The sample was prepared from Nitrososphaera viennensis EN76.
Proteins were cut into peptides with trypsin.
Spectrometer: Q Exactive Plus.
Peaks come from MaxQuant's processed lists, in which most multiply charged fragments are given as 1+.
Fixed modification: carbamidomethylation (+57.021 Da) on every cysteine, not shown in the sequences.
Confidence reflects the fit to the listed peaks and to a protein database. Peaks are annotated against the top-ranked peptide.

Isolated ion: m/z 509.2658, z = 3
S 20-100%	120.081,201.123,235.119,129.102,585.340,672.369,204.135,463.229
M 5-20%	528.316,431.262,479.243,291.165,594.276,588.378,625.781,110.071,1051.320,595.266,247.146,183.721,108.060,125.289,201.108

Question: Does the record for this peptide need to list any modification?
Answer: No, none.

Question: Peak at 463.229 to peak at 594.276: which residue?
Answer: The two peaks differ by 131.047; this matches methionine (M), residue mass 131.040.

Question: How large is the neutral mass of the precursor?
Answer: The m/z less the proton mass (1.00728), all multiplied by 3, is 1524.776 Da.

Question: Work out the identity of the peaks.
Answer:
204.135  y2 +GK
431.262  y5 +AGV
528.316  y6 +P
585.340  y7 +G
672.369  y8 +S
463.229  b4
594.276  b5 +M
129.102  y1-H2O
201.123  a2
235.119  internal PH
479.243  internal LPHM
110.071  immonium H
120.081  immonium F

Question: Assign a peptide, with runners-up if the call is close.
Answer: DLPHMLFSGPAGVGK, probability 0.99